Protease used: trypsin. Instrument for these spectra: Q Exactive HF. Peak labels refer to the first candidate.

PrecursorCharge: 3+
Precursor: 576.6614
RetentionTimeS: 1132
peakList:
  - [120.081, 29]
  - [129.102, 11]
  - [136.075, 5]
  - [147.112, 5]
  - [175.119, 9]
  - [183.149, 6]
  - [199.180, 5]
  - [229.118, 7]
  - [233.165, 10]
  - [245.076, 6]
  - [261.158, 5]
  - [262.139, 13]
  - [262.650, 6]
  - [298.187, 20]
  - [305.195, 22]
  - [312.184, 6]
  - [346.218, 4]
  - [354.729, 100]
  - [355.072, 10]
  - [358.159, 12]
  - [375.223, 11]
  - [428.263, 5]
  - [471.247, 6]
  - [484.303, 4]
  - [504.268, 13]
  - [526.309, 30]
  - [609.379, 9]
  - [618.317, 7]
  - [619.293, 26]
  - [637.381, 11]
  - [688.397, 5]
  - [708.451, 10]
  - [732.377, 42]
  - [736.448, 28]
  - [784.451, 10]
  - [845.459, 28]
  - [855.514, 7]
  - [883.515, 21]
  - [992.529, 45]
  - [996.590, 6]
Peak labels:
m/z 147.112: y1
m/z 262.139: y2
m/z 375.223: y3
m/z 504.268: y4
m/z 619.293: y5
m/z 732.377: y6
m/z 845.459: y7
m/z 992.529: y8
m/z 526.309: b5
m/z 312.184: b6++
m/z 736.448: b7
m/z 883.515: b8
m/z 996.590: b9
m/z 129.102: a2
m/z 708.451: a7
m/z 855.514: a8
m/z 229.118: internal-LD
m/z 233.165: internal-LF-CO
m/z 245.076: internal-DE
m/z 261.158: internal-LF
m/z 358.159: internal-LDE
m/z 471.247: internal-LLDE
m/z 120.081: immonium F
Sequence: VGVRNPLFLLDEIDK (near certain, 99%)
Explained intensity: 61%
Backbone bonds with an ion: 10 of 14
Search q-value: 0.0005
Precursor neutral mass: 1726.962 Da
Residues the ladder does not order: V1-N5